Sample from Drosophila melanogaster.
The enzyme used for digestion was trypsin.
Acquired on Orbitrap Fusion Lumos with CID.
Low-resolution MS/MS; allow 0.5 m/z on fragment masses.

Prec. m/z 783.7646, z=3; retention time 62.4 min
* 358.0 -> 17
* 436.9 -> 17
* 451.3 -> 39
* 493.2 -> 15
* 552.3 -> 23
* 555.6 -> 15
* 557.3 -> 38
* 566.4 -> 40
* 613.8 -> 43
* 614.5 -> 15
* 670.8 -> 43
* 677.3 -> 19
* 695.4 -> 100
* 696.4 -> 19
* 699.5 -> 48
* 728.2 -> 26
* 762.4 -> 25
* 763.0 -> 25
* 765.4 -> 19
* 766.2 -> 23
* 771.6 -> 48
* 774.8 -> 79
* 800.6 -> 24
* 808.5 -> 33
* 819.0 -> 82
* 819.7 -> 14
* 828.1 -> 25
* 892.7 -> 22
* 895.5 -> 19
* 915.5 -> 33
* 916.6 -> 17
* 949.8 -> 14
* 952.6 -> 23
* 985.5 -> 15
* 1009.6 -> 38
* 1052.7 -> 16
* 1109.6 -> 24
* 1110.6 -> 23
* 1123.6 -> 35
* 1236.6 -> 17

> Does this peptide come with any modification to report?
Yes, as follows: a TMTpro tag on the N-terminus and a TMTpro tag on K16.

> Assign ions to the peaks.
451.3 is y_1, 566.4 is y_2, 695.4 is y_3, 808.5 is y_4, 895.5 is y_5, 952.6 is y_6, 1009.6 is y_7, 1123.6 is y_8, 1236.6 is y_9, 436.9 is b_5++, 985.5 is b_6, 493.2 is b_6++, 557.3 is b_7++, 613.8 is b_8++, 670.8 is b_9++, 699.5 is b_10++, 728.2 is b_11++, 771.6 is b_12++, 828.1 is b_13++, 892.7 is b_14++, 949.8 is b_15++, 677.3 is y_3-H2O, 762.4 is b_12-H2O++, 819.0 is b_13-H2O++, 696.4 is y_3 iso1

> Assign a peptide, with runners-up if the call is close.
(tmtpro)-AHVMEIQLNGGSIEDK(tmtpro)
Match confidence: high, 99%

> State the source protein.
Large ribosomal subunit protein uL3 (RpL3, O16797), residues 178 to 193 (shared; other genes: 2).